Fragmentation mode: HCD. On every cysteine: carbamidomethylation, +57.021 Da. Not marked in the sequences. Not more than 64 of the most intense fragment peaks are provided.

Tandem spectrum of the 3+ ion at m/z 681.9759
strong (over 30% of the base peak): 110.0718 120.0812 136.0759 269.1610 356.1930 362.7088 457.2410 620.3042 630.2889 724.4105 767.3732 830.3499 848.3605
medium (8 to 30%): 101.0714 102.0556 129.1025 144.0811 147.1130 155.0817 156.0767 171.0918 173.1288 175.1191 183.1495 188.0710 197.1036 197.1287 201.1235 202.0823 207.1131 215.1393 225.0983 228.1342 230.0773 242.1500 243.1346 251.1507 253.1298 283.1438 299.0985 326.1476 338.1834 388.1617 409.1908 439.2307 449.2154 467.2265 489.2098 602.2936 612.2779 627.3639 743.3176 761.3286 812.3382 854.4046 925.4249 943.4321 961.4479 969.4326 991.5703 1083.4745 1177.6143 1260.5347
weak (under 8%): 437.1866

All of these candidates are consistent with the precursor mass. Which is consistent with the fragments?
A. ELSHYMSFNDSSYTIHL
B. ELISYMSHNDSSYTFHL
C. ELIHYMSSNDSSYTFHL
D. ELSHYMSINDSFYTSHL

Answer: D (ELSHYMSINDSFYTSHL).

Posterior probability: 99%
Labelled peaks: imm. F = 120.0812, y5 = 620.3042, y2 = 269.1610, b7-H2O = 830.3499, imm. Y = 136.0759, y4 = 457.2410, b7 = 848.3605, y6 = 767.3732, imm. H = 110.0718, y3 = 356.1930, b5 = 630.2889, internal SH = 225.0983, y7 = 854.4046, b5-H2O = 612.2779, b6 = 761.3286, b6-H2O = 743.3176, b4-H2O = 449.2154, y8 = 969.4326, y5-H2O = 602.2936, a2 = 215.1393, b8-H2O = 943.4321, internal ND = 230.0773, internal LS-CO = 173.1288, b4 = 467.2265, y9 = 1083.4745, b8 = 961.4479, internal YTSH = 489.2098, internal LS = 201.1235, a1 = 102.0556, y2-H2O = 251.1507, internal TSH = 326.1476, b2 = 243.1346, y4-H2O = 439.2307, internal IN = 228.1342, y3-H2O = 338.1834, internal ND-CO = 202.0823, internal SHY = 388.1617, internal SH-CO = 197.1036